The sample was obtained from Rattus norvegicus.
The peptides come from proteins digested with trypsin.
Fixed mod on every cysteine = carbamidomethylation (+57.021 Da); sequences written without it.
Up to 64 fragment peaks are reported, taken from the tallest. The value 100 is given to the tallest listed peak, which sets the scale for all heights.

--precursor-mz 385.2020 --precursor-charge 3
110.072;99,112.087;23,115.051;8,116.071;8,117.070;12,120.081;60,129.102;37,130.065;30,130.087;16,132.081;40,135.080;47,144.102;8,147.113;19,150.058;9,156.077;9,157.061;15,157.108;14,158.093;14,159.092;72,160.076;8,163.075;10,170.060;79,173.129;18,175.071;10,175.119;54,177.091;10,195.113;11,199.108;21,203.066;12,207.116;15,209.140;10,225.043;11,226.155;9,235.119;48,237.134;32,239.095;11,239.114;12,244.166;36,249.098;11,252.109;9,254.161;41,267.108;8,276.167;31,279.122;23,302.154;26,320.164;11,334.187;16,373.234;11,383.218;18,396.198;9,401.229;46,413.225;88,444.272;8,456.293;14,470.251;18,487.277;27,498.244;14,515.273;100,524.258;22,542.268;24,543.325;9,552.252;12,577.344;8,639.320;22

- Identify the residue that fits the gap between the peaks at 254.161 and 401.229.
  A difference of 147.068 is observed; it matches phenylalanine (F), residue mass 147.068.

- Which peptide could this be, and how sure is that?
  RPFNPEHTR
Chance of being right: 99%

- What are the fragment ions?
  [(110.072, "Imm-H"), (112.087, "Imm-R-NH3"), (120.081, "Imm-F"), (157.108, "y1-H2O"), (158.093, "y1-NH3"), (175.119, "y1"), (207.116, "y3++"), (237.134, "b2-NH3"), (239.114, "internal HT"), (249.098, "internal EH-H2O"), (254.161, "b2"), (267.108, "internal EH"), (276.167, "y2"), (320.164, "y5++"), (373.234, "a3"), (383.218, "b3-H2O"), (396.198, "y3-NH3"), (401.229, "b3"), (413.225, "y3"), (487.277, "a4"), (498.244, "b4-NH3"), (515.273, "b4"), (524.258, "y4-H2O"), (542.268, "y4"), (639.320, "y5")]

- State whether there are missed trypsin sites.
  None were missed.

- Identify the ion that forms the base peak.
  The signal at m/z 515.273 is annotated b4: the first 4 residues (RPFN), charge 1+.

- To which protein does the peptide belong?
  Alpha-1-antiproteinase (Serpina1, P17475), residues 214 to 222 (other genes whose proteins hold it: 1).

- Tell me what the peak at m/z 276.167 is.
  At m/z 276.167: y2, corresponding to the last 2 residues (TR), charge 1+.